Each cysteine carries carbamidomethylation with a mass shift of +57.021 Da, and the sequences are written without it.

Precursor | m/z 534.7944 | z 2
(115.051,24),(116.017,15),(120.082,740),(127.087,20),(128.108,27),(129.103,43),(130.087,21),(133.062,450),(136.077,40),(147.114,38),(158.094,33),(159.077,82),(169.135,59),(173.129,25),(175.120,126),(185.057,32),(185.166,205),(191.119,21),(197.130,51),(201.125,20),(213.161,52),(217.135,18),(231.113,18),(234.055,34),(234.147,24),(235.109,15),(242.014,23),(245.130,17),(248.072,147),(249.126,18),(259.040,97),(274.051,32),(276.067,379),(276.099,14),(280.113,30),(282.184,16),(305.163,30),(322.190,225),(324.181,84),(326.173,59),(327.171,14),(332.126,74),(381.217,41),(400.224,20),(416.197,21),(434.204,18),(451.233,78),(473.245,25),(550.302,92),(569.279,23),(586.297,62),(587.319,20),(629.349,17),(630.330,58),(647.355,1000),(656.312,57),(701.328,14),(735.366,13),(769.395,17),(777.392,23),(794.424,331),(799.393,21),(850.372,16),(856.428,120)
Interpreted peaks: y1 +K at 147.11, y2 +S at 234.15, y3 +F at 381.22, y5 +GM at 569.28, y6 +S at 656.31, y7 +L at 769.40, y8 +S at 856.43, b2 +LV at 213.16, y1-H2O at 129.10, y1-NH3 at 130.09, b3-H2O at 282.18, a2 at 185.17, imm(F) at 120.08
Proposed peptide: LVSLSGMFSK (firm)
Mods: none | Precursor error: +5.4 ppm | Explained intensity: 25% | Backbone bonds with an ion: 7 of 9 | Protein: Immunoglobulin-binding protein 1 (101741766, A0A8R1WH03) | Protein positions: 58-67 | Species: Bombyx mori | Order not shown by the fragments: L1-V2, G6-M7
Probably mixed in: DCFPVEFR/2 at m/z 535.25, with y1 at 175.12, b2 at 276.07, y2 at 322.19, y3 at 451.23, y4 at 550.30, y5 at 647.36, y6 at 794.42

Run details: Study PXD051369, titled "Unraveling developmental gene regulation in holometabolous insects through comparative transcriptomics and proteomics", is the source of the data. The sample originates from Bombyx mori. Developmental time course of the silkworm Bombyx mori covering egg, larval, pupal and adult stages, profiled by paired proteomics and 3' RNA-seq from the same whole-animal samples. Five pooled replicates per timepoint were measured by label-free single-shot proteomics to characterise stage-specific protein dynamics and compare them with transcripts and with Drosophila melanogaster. Conditions of this sample: material: whole animal; time: egg, freshly laid (white); stage: egg. Digestion: trypsin. Which instrument and fragmentation? Orbitrap Exploris 480 and HCD.